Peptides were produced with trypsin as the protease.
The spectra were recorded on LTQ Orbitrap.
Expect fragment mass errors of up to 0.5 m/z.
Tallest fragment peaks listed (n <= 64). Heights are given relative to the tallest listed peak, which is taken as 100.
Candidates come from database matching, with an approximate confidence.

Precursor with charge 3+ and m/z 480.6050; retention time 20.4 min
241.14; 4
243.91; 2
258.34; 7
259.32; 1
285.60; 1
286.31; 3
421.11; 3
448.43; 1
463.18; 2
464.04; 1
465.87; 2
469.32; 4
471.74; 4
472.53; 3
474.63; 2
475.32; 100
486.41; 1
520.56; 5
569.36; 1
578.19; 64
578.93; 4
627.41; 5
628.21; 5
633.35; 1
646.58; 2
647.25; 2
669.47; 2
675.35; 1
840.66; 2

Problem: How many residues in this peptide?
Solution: Length: 12 residues.

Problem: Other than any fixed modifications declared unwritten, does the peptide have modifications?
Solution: No reportable modification.

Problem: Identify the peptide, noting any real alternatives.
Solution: WVDAKPEKPTIR, 99%

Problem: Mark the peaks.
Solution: 486.41 = y4 | 243.91 = y4^2+ | 840.66 = y7 | 421.11 = y7^2+ | 520.56 = y9^2+ | 578.19 = y10^2+ | 627.41 = y11^2+ | 286.31 = b2 | 258.34 = a2

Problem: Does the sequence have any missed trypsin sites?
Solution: No site was missed.

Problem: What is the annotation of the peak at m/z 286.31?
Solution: The ion b2 gives the peak at m/z 286.31; it corresponds to the first 2 residues (WV), charge 1+.

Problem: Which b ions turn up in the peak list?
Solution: b2.